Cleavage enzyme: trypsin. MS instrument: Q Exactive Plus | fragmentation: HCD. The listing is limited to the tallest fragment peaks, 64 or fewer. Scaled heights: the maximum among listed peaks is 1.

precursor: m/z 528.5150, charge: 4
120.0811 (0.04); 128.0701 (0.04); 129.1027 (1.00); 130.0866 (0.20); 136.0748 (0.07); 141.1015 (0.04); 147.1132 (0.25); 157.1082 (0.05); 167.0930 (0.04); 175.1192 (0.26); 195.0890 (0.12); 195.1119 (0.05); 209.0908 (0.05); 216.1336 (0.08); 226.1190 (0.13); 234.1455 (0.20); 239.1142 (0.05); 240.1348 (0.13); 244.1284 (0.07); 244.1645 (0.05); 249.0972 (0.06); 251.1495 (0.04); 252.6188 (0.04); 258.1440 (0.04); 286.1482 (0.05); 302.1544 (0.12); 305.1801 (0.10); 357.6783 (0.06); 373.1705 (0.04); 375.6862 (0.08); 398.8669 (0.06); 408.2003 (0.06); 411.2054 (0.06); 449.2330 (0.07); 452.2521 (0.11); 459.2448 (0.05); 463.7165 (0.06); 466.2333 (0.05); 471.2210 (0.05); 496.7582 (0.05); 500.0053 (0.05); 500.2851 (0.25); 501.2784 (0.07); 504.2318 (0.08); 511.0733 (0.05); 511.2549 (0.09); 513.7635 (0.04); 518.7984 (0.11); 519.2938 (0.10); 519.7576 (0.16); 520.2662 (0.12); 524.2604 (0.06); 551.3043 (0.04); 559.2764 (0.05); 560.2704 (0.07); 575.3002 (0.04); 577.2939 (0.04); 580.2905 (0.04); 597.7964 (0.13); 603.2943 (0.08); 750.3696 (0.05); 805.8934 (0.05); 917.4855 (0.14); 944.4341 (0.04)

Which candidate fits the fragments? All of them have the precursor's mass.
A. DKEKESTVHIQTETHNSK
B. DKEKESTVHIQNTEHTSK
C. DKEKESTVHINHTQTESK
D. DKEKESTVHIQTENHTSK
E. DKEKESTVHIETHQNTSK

E, that is, DKEKESTVHIETHQNTSK.

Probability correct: 99%
Marked peaks:
y1: 147.1132
y2: 234.1455
y4: 449.2330
y5: 577.2939
y6++: 357.6783
y7++: 408.2003
y8: 944.4341
y10++: 597.7964
y10+++: 398.8669
y14++: 805.8934
y15+++: 580.2905
b2: 244.1284
b3: 373.1705
y1-H2O: 129.1027
y1-NH3: 130.0866
y5-H2O: 559.2764
y5-NH3: 560.2704
y8-H2O++: 463.7165
y9-H2O++: 520.2662
b2-H2O: 226.1190
b10-H2O++: 575.3002
a2: 216.1336
precursor-NH3++++: 524.2604
Likely also present: HGATHVFASK (2+), giving b2 195.0890, y3 305.1801, y4 452.2521, b5 504.2318, b6 603.2943, b7 750.3696, y9 917.4855